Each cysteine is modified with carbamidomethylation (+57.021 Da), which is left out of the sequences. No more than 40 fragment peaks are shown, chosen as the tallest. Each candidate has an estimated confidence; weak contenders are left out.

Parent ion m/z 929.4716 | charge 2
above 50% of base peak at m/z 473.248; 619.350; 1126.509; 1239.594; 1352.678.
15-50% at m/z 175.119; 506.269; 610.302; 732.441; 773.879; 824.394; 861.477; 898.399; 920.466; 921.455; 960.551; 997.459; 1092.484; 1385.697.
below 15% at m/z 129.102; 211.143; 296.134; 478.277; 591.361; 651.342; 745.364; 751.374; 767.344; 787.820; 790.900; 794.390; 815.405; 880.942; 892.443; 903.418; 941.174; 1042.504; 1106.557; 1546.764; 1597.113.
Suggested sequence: PLTGHLLEVCQHPNSR
Confidence: very strong, 99%
PTMs: only the fixed ones | Precursor mass error: -1.6 ppm | Bonds covered: 12 of 15 | Protein match: Protein MON2 homolog (MON2, Q7Z3U7) | Location: 815-830 | Observed mass: 1856.929 Da | Order taken from the database: C10-Q11, P13-S15
Ion assignments: 1239.594 [y10] | 473.248 [y4] | 1352.678 [y11] | 1126.509 [y9] | 619.350 [b6] | 997.459 [y8] | 506.269 [b5] | 920.466 [parent-H2O++] | 1385.697 [b12] | 610.302 [y5] | 898.399 [y7] | 824.394 [y14++] | 773.879 [y13++] | 732.441 [b7] | 175.119 [y1] | 861.477 [b8] | 960.551 [b9] | 478.277 [a5] | 591.361 [a6] | 1546.764 [y13] | 745.364 [y12++] | 296.134 [int(TGH)] | 880.942 [y15++] | 815.405 [y14-H2O++] | 211.143 [b2]

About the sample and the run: The origin of the sample is Homo sapiens. Sample conditions: run type: fraction series; strain: Hep3B; material: cells; health: hepatocellular carcinoma; method: Q Exactive, data-dependent LC-MS/MS; fraction: fraction 13. The fragmentation method was HCD.